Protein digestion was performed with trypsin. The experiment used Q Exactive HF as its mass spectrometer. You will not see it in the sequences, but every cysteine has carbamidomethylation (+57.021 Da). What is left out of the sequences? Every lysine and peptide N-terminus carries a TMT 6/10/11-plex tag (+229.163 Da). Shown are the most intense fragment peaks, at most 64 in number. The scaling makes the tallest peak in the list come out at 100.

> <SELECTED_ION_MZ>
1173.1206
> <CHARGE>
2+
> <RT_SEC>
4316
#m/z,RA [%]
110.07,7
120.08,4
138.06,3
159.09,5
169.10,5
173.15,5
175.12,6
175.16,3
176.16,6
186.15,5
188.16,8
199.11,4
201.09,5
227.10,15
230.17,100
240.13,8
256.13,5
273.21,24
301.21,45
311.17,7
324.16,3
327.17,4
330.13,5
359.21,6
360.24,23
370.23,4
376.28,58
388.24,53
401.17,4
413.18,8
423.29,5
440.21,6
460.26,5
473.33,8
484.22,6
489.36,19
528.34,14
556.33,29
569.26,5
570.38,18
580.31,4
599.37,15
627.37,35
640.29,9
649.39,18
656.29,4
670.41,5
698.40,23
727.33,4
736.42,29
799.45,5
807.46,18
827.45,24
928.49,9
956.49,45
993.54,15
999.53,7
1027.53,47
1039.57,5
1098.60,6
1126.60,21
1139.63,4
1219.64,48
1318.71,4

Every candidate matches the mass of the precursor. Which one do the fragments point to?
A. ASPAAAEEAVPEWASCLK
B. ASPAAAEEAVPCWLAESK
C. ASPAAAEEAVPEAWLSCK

A, that is, ASPAAAEEAVPEWASCLK.

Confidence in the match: 0.99
Fragment ions: {"y1+": 376.28, "y2+": 489.36, "y3+": 649.39, "y4+": 736.42, "y5+": 807.46, "y6+": 993.54, "y8+": 1219.64, "y9+": 1318.71, "b1+": 301.21, "b2+": 388.24, "b4+": 556.33, "b5+": 627.37, "b6+": 698.40, "b7+": 827.45, "b8+": 956.49, "b9+": 1027.53, "b10+": 1126.60, "b2-H2O+": 370.23, "a1+": 273.21, "a2+": 360.24, "a4+": 528.34, "a5+": 599.37, "a6+": 670.41, "a7+": 799.45, "a8+": 928.49, "a9+": 999.53, "a10+": 1098.60, "PA internal": 169.10, "PE-CO internal": 199.11, "AE internal": 201.09, "PE internal": 227.10, "PAA internal": 240.13, "SPA internal": 256.13, "PAAA internal": 311.17, "SPAA internal": 327.17, "AEE internal": 330.13, "AAEE internal": 401.17, "PEW internal": 413.18, "PAAAE internal": 440.21, "PEWA internal": 484.22, "PAAAEE internal": 569.26, "W immonium": 159.09, "whole tag": 230.17}